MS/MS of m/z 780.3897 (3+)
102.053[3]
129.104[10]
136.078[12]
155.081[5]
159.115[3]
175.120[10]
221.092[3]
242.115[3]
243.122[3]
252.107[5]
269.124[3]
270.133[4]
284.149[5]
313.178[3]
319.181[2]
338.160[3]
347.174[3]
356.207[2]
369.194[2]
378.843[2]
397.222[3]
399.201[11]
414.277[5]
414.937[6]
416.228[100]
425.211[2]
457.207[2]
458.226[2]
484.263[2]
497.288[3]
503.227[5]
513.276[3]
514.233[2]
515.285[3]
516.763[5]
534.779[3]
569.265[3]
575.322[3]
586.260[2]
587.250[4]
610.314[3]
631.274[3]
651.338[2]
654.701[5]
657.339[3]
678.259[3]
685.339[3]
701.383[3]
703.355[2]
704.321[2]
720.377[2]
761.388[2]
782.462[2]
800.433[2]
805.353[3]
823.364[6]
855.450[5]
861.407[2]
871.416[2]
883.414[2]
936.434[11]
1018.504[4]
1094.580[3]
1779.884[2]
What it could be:
1. SVKVSEAPGYGQTVIEYDPGSR (prob. 0.90)
Monoisotopic mass: 2338.1441 Da
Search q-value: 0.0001
Precursor neutral mass: 2338.147 Da
Residues whose order the peaks leave open: S1-V4, S5-A7, P8-G9, G11-V14, E16-D18, P19-S21
Labelled peaks: 136.08 Imm-Y | 155.08 PG internal | 159.12 a2 | 175.12 y1 | 221.09 GY internal | 242.12 PGS internal | 399.20 y4-NH3 | 414.28 b4 | 416.23 y4 | 503.23 PGYGQ internal | 514.23 y5-NH3 | 701.38 b7 | 805.35 y7-H2O | 823.36 y7 | 855.45 b9 | 936.43 y8 | 1018.50 b10

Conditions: Sample origin: Corynebacterium glutamicum ATCC 13032. The study examines how the soil bacterium Corynebacterium glutamicum adjusts its proteome to iron limitation during growth in glucose minimal medium. Wild-type cells were grown with regular (36 µM) or low (1 µM) iron in biological triplicates, with technical replicates, and harvested in late exponential phase. They were analysed by shotgun nanoLC-MS/MS and SWATH-MS quantification. Experimental condition: strain: ATCC 13032; genotype: wild type; material: cells; medium: glucose minimal medium; time: late exponential phase; treatment: regular iron; dose: 36 µM iron. Digest: trypsin. The peptides were measured on TripleTOF 6600.